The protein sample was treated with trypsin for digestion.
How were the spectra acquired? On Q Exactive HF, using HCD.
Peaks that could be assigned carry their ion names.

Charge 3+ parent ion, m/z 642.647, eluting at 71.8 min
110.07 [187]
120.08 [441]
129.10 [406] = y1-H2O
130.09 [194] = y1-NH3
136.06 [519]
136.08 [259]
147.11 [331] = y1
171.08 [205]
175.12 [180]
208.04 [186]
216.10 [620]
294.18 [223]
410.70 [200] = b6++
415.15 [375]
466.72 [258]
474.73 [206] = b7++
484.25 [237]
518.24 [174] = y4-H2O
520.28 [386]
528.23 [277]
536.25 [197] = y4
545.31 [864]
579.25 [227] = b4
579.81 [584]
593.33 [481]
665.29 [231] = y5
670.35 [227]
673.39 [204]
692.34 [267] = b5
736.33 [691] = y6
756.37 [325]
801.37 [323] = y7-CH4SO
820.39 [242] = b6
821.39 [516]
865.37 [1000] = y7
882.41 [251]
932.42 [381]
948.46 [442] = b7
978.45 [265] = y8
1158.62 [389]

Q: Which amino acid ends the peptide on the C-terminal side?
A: That is lysine (K).

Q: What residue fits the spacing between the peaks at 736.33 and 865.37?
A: The peaks are 129.04 apart, matching glutamate (E) with residue mass 129.04.

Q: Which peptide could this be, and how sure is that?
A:
- (+42.01)-T(+79.97)NKIIQQIEAEQM(+15.99)NK	fairly confident, 90%

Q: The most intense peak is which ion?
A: m/z 865.37 is identified as y7, representing the last 7 residues (EAEQMNK), charge 1+.